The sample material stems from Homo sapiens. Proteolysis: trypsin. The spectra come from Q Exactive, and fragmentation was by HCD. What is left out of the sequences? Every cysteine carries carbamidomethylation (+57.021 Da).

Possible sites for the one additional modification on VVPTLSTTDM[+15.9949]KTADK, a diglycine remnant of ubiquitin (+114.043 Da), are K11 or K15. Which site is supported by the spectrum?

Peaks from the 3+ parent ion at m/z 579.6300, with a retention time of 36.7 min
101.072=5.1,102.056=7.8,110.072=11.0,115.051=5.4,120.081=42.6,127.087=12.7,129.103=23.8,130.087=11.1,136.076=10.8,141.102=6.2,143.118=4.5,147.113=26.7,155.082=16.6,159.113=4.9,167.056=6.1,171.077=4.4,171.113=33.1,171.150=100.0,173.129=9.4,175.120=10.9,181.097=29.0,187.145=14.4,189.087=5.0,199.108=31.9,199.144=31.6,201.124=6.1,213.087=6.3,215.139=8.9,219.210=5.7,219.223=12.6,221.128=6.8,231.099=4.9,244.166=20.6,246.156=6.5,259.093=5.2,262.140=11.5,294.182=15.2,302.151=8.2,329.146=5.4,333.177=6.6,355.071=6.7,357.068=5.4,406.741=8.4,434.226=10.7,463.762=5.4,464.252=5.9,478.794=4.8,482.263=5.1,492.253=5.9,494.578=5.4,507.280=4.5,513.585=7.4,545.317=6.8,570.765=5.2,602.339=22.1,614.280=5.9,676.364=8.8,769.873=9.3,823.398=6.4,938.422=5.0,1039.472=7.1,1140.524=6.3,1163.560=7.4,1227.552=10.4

What is seen for y1 at 147.113, y2 at 262.140 and y4 at 434.226 fits K11 and does not fit K15. The position is K11, as in VVPTLSTTDM[+15.9949]K[+114.0429]TADK.

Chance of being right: 99%
Identified fragments: 147.11 [y1]; 262.14 [y2]; 333.18 [y3]; 434.23 [y4]; 676.36 [y5]; 823.40 [y6]; 938.42 [y7]; 1039.47 [y8]; 1140.52 [y9]; 570.77 [y9^2]; 1227.55 [y10]; 614.28 [y10^2]; 769.87 [y13^2]; 513.59 [y13^3]; 199.14 [b2]; 129.10 [y1-H2O]; 130.09 [y1-NH3]; 1163.56 [y10-CH4SO]; 171.15 [a2]